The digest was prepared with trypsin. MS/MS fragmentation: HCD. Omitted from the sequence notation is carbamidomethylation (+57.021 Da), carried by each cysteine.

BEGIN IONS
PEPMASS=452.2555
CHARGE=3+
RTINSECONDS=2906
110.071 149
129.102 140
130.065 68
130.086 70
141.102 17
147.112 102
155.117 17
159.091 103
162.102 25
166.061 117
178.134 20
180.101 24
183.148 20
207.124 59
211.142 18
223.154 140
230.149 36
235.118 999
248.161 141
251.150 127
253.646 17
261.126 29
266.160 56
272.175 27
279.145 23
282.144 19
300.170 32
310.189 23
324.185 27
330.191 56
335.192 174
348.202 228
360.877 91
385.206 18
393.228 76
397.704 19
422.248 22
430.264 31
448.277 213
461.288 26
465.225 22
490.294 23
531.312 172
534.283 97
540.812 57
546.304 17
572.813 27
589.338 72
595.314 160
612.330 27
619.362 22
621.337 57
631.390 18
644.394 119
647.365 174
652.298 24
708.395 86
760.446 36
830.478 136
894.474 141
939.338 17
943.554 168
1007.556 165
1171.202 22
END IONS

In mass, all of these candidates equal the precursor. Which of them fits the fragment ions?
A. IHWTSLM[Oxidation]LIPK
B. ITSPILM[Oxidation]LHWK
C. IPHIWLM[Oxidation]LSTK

C fits best. b and y ions matched in the spectrum: 3 for A, 2 for B and 16 for C.

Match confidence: secure
Assignments:
immonium H 110.071
y1-H2O 129.102
y1-NH3 130.086
y1 147.112
immonium W 159.091
a2 183.148
int(PH-CO) 207.124
b2 211.142
int(HI-CO) 223.154
y2-H2O 230.149
int(PH) 235.118
y2 248.161
int(HI) 251.150
int(LM[Oxidation]) 261.126
int(IW-CO) 272.175
int(IW) 300.170
b5++ 324.185
b3-H2O 330.191
y3 335.192
b3 348.202
y4-H2O 430.264
y4 448.277
b4 461.288
y5-CH4SO 531.312
int(PHIW) 534.283
y9-CH4SO++ 540.812
y9++ 572.813
y10-CH4SO++ 589.338
y5 595.314
y10-H2O++ 612.330
y10++ 621.337
y6-CH4SO 644.394
b5 647.365
y6 708.395
b6 760.446
y7-CH4SO 830.478
y7 894.474
y8-CH4SO 943.554
y8 1007.556